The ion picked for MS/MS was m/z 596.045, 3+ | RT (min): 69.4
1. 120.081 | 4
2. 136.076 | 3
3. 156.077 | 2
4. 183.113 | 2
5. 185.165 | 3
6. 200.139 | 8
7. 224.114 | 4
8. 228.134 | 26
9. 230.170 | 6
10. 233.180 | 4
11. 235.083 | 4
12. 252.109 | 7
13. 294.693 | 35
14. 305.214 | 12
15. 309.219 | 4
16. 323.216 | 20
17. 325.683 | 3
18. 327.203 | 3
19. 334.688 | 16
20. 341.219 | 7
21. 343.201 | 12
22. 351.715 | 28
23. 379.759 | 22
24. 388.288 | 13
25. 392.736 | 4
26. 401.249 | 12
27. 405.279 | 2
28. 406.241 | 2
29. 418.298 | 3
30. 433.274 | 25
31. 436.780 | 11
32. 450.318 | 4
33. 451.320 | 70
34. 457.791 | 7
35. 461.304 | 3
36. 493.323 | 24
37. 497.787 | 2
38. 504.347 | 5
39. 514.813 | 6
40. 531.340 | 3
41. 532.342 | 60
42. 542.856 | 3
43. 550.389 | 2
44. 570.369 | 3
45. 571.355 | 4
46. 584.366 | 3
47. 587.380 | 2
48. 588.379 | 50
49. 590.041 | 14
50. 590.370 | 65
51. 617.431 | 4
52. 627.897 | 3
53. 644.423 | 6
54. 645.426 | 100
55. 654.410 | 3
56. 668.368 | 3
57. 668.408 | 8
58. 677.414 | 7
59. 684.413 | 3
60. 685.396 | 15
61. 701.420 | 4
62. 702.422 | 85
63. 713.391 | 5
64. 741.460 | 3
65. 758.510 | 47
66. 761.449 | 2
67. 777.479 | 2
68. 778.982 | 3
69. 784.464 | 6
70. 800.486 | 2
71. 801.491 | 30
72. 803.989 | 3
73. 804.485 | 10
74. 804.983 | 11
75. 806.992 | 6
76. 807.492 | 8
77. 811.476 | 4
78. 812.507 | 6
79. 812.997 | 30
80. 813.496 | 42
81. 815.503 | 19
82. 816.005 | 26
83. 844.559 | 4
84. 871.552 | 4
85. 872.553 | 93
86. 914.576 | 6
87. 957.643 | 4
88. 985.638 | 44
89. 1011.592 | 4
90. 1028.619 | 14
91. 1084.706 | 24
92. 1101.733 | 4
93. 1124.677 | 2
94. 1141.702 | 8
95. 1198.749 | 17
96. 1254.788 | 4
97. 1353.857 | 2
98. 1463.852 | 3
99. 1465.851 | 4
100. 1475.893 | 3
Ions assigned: 200.139 int IN-CO, 224.114 int NH-CO, 228.134 int IN, 252.109 int NH, 294.693 y2²⁺, 305.214 whole tag, 327.203 int NLV, 341.219 int IIN, 343.201 y3-NH3²⁺, 351.715 y3²⁺, 392.736 y4-NH3²⁺, 401.249 y4²⁺, 405.279 a1, 433.274 b1, 451.320 y1, 457.791 y5²⁺, 504.347 a2, 514.813 y6²⁺, 532.342 b2, 570.369 y2-H2O, 571.355 y7²⁺, 588.379 y2, 590.041 precursor-H2O³⁺, 590.370 precursor-NH3³⁺, 617.431 a3, 627.897 y8²⁺, 645.426 b3, 668.408 b9²⁺, 684.413 y3-H2O, 685.396 y3-NH3, 702.422 y3, 758.510 b4, 784.464 y4-NH3, 801.491 y4, 844.559 a5, 872.553 b5, 914.576 y5, 957.643 a6, 985.638 b6, 1011.592 y6-NH3, 1028.619 y6, 1084.706 b7, 1124.677 y7-NH3, 1141.702 y7, 1198.749 b8, 1254.788 y8, 1353.857 y9
Proposed peptide: [+304.2071]-QVIINLVNHK[+304.2071]
Probability correct: 0.99
PTMs: a TMTpro tag on the N-terminus and a TMTpro tag on K10
Molecular formula: C69[13C]14H142N18[15N]4O20
Calculated monoisotopic mass: 1785.1122 Da
Matched intensity: 72%
Backbone bonds with an ion: 9 of 9
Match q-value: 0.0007
Protein: Phosphatidylinositol-3-phosphatase SAC1 (Sacm1l, Q9EP69)
Stretches of unproven order: none

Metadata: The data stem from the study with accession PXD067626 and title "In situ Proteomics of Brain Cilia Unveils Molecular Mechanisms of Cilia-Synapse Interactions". The sample was taken from Mus musculus. Sample conditions: extract: streptavidin-enriched biotinylated proteins; fraction: fraction 11. The digestion used trypsin. Fragmentation used: HCD.